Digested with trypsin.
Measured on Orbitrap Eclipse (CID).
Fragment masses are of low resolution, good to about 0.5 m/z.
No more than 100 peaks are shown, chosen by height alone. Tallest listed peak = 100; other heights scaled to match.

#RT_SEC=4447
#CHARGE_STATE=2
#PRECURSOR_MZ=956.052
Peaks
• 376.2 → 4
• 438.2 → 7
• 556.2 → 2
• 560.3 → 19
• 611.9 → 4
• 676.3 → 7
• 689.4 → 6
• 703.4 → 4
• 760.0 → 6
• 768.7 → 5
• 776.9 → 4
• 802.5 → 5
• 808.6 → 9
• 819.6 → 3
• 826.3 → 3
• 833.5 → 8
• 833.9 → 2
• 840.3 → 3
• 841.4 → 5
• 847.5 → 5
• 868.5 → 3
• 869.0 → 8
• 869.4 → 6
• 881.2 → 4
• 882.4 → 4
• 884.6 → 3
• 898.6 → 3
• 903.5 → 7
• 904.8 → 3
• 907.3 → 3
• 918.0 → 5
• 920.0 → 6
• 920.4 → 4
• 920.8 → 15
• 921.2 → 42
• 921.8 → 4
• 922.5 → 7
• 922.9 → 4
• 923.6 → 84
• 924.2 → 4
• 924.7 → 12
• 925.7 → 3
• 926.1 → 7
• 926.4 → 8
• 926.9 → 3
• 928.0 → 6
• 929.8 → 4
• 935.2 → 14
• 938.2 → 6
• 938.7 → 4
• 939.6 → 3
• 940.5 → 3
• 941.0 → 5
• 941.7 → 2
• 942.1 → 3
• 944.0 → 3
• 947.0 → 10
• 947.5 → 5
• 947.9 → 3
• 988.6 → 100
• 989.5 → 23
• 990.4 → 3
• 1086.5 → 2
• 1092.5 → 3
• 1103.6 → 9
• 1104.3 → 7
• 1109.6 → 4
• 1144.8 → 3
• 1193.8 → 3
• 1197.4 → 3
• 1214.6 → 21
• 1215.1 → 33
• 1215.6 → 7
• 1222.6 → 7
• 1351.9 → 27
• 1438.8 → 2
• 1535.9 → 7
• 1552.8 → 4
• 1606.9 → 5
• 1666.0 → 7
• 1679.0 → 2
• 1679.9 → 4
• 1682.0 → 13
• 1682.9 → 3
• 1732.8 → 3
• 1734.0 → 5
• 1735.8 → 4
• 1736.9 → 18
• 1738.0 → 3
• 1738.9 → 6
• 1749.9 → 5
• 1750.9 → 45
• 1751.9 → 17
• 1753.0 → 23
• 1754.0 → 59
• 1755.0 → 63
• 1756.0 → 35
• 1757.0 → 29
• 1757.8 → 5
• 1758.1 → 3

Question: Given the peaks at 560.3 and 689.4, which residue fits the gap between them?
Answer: Here the gap is 129.1, a match for glutamate (E) with its residue mass of 129.0.

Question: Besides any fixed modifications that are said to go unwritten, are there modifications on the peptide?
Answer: Yes, namely a TMTpro tag on the N-terminus and a TMTpro tag on K2.

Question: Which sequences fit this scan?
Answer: [TMTpro]-AK[TMTpro]DWLESNLAR 99%

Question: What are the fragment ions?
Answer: b1 at 376.2; y5 at 560.3; y6 at 689.4; y7 at 802.5; b2 at 808.6; b9++ at 833.5; b10++ at 869.0; b3 at 923.6; p-H2O++ at 947.0; y8 at 988.6; y8 iso1 at 989.5; y9 at 1103.6; b4 at 1109.6; b6 at 1351.9; b7 at 1438.8; b8 at 1552.8; b9 at 1666.0; b10 at 1736.9; b10 iso1 at 1738.0